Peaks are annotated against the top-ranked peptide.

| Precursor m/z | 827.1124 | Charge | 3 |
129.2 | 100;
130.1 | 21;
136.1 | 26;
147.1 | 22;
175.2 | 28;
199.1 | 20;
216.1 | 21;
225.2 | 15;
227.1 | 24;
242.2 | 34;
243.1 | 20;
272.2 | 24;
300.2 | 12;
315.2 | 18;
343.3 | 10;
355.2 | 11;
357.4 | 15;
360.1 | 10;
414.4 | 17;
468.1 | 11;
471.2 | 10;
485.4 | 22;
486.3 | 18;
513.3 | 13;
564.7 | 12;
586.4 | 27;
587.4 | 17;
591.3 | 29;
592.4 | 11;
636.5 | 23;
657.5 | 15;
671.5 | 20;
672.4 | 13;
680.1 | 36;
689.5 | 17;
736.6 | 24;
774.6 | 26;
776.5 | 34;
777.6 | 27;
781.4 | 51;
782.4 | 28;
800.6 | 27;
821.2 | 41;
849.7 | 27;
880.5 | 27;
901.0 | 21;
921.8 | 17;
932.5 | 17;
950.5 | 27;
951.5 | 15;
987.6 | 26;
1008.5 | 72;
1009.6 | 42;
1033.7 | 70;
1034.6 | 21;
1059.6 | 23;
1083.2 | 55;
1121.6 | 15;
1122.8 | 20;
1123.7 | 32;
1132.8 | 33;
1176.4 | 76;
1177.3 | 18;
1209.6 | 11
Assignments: 175.2 [y1] | 199.1 [b2-NH3] | 216.1 [b2] | 315.2 [b3] | 414.4 [b4] | 636.5 [b11++] | 680.1 [b12++] | 736.6 [b13++] | 774.6 [y15++] | 781.4 [y7] | 782.4 [y7 13C] | 800.6 [b15++] | 821.2 [precursor-H2O+++] | 880.5 [y8] | 932.5 [b8] | 1008.5 [y10] | 1009.6 [y10 13C] | 1033.7 [y19++] | 1083.2 [y20++] | 1121.6 [y11] | 1123.7 [y21-H2O++] | 1132.8 [y21++] | 1176.4 [y22++]
Match: KSVVSQRFPQNSIGAVGSAMFLR
Assignment confidence: 99%
Mods: none
Molecular formula: C109H179N33O31S
Theoretical neutral mass: 2478.3165 Da
Matched intensity: 48%
Residues the ladder does not order: S5-F8, P9-N11, G14-A15, G17-L22

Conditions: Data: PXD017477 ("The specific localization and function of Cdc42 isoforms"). The sample is from Homo sapiens. The sample: strain: HEK; material: cell lysate; extract: GFP-Trap immunoprecipitation, on-bead trypsin/LysC digest; time: 2 days after transfection. The proteins underwent trypsin digestion. The fragmentation method was HCD, and the measurements were made on Orbitrap Fusion. MS2 resolution: low (0.5 m/z tolerance).